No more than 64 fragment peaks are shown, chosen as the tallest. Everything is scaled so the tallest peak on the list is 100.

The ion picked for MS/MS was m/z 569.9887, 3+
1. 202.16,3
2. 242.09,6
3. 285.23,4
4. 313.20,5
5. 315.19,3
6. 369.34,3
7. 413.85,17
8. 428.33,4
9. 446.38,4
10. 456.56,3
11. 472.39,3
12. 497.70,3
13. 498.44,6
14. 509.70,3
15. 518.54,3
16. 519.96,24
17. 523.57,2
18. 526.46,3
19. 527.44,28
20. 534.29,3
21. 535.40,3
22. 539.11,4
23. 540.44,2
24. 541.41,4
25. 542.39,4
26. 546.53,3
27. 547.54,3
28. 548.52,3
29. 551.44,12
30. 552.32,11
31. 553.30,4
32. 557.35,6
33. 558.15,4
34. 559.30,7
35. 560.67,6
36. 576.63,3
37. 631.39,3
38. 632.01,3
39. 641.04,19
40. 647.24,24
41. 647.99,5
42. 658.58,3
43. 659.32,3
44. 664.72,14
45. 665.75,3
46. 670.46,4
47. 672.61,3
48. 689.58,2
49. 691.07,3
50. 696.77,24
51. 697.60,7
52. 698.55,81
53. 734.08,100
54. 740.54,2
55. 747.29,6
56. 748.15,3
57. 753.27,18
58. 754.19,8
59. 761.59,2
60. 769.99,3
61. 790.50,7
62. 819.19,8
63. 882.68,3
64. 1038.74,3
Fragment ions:
472.39 y4
413.85 y7++
1038.74 y9
519.96 y9++
641.04 y11++
698.55 y12++
734.08 y13++
790.50 y14++
527.44 y14+++
819.19 y15++
242.09 b3
313.20 b4
428.33 b5
557.35 b6
670.46 b7
Peptide matches: {"AGLADEIPDIKIEVPK": "99%"}
Modified residues: none
Precursor error: -0.7 ppm
Cleavages seen: 9 of 15
From protein: Arginine--tRNA ligase (argS, A6QER9)
Position in protein: 22-37
Taxon: Staphylococcus aureus
Order taken from the database: P8-D9, I10-I12, E13-K16

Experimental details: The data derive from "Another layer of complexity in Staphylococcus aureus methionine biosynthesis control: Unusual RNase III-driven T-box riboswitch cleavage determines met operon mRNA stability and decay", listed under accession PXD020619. The analysed material came from Staphylococcus aureus subsp. aureus str. Newman. Conditions of this sample: strain: Newman; material: cells; medium: chemically defined medium without methionine; treatment: methionine addition after methionine deprivation; dose: 10 mM methionine; time: 60 min after methionine addition; method: Orbitrap Elite, label-free. Digestion enzyme: trypsin. Fragmentation was carried out by CID. Fragment tolerance: 0.5 m/z.